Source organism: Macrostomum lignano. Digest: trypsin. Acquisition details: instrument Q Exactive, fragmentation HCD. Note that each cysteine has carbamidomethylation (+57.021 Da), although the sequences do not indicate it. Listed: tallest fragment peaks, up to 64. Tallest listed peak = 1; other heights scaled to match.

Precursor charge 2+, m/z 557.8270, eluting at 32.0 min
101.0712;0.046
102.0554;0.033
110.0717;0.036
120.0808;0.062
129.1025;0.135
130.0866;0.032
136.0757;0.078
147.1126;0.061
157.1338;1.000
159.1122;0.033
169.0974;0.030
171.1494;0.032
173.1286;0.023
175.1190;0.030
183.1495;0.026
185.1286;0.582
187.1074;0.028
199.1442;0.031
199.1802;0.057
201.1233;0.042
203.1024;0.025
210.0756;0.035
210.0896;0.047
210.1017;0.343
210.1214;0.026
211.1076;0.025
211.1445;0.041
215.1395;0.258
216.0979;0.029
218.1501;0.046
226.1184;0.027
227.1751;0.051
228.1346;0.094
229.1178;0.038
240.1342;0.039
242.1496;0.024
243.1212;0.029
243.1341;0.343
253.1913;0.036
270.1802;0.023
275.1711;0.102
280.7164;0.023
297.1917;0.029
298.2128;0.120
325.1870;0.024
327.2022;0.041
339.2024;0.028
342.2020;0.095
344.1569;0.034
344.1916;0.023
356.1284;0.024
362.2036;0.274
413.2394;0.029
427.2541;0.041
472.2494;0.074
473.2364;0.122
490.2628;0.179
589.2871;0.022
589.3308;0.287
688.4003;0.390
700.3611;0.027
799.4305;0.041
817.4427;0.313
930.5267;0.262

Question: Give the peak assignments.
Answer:
- Imm-Q, 101.0712
- Imm-E, 102.0554
- y1-H2O+, 129.1025
- y1-NH3+, 130.0866
- y1+, 147.1126
- a2+, 157.1338
- int VV-CO, 171.1494
- b2+, 185.1286
- int VV, 199.1442
- int IL-CO, 199.1802
- y2-NH3+, 201.1233
- int EV-H2O, 211.1076
- int LE-CO, 215.1395
- int QS, 216.0979
- y2+, 218.1501
- int IL, 227.1751
- int VQ, 228.1346
- int EV, 229.1178
- int LE, 243.1341
- y3+, 275.1711
- b3+, 298.2128
- int VVQ, 327.2022
- int LEV, 342.2020
- int QSGA, 344.1569
- y4-H2O+, 344.1916
- y4+, 362.2036
- b4+, 427.2541
- y5-H2O+, 472.2494
- y5-NH3+, 473.2364
- y5+, 490.2628
- y6+, 589.3308
- y7+, 688.4003
- y8-H2O+, 799.4305
- y8+, 817.4427
- y9+, 930.5267

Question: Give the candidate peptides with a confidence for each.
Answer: AILEVVQSGAK (prob. 0.99)

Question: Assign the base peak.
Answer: m/z 157.1338 is a2+: the first 2 residues (AI), charge 1+, minus CO.

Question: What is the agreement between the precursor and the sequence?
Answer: The error is +0.1 ppm relative to the theoretical m/z of 557.8270.

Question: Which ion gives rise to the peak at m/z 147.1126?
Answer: The peak at m/z 147.1126 is assigned to y1+, which represents the last residue (K), charge 1+.